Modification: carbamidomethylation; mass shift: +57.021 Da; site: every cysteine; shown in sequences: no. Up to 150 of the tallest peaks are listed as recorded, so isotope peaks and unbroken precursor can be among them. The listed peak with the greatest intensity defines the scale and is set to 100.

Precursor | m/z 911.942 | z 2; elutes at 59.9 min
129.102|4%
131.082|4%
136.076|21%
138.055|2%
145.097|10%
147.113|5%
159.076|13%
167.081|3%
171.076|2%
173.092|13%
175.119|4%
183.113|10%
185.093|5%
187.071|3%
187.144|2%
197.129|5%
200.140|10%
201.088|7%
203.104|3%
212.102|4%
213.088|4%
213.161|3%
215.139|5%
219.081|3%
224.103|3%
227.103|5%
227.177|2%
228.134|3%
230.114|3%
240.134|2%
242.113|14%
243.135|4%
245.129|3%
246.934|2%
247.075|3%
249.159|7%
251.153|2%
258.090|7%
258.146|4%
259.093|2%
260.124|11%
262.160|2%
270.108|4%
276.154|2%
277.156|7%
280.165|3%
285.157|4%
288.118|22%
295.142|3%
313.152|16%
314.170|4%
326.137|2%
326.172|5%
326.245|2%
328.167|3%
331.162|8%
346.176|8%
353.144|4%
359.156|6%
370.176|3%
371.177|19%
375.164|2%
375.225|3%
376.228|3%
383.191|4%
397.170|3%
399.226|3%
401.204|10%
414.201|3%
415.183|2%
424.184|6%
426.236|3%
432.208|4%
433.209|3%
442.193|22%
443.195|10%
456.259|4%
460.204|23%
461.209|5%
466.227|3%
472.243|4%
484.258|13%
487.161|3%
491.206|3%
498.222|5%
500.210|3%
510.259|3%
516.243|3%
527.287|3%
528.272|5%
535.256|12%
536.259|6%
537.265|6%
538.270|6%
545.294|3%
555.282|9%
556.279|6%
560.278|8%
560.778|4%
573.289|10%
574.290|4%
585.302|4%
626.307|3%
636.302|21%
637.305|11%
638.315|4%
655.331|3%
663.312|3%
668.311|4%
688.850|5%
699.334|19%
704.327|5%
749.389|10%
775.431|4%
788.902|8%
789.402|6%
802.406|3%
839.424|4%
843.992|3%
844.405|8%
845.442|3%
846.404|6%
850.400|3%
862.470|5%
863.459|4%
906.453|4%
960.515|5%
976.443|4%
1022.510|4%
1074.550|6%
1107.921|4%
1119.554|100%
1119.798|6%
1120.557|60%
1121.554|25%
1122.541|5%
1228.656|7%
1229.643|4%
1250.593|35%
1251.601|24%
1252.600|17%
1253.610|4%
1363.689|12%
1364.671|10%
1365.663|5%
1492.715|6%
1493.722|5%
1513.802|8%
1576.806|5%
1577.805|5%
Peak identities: 147.113 y1+ | 276.154 y2+ | 375.225 y3+ | 535.256 y4+ | 636.302 y5+ | 749.389 y6+ | 862.470 y7+ | 1022.510 y8+ | 1119.554 y9+ | 560.278 y9++ | 1250.593 y10+ | 1363.689 y11+ | 1492.715 y12+ | 173.092 b2+ | 260.124 b3+ | 331.162 b4+ | 460.204 b5+ | 573.289 b6+ | 704.327 b7+ | 129.102 y1-H2O+ | 258.146 y2-H2O+ | 845.442 y7-NH3+ | 242.113 b3-H2O+ | 313.152 b4-H2O+ | 442.193 b5-H2O+ | 555.282 b6-H2O+ | 145.097 a2+ | 432.208 a5+ | 545.294 a6+ | 131.082 int(AS-CO) | 159.076 int(AS) | 187.144 int(LT-CO) | 197.129 int(LT-H2O) | 201.088 int(AE) | 212.102 int(ASA-H2O) | 215.139 int(LT) | 227.177 int(LL) | 230.114 int(ASA) | 243.135 int(EI) | 258.090 int(PC) | 270.108 int(SAE-H2O) | 288.118 int(SAE) | 314.170 int(AEI) | 359.156 int(ASAE) | 371.177 int(PCL) | 401.204 int(SAEI) | 484.258 int(PCLL) | 259.093 int(PC) 13C | 443.195 b5-H2O+ 13C | 461.209 b5+ 13C | 536.259 y4+ 13C | 560.778 y9++ 13C | 574.290 b6+ 13C | 637.305 y5+ 13C | 1120.557 y9+ 13C | 1121.554 y9+ 13C2 | 1251.601 y10+ 13C | 1252.600 y10+ 13C2 | 1253.610 y10+ 13C3 | 1493.722 y12+ 13C
Sequences that fit:
1) TASAEIMPCLLTCVEK, probability 99%
PTMs: only the fixed ones | Monoisotopic mass: 1821.8675 Da | Explained intensity: 63% | Cleavages seen: 14 of 15 | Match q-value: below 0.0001

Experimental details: Digestion enzyme: trypsin. Fragmented by HCD.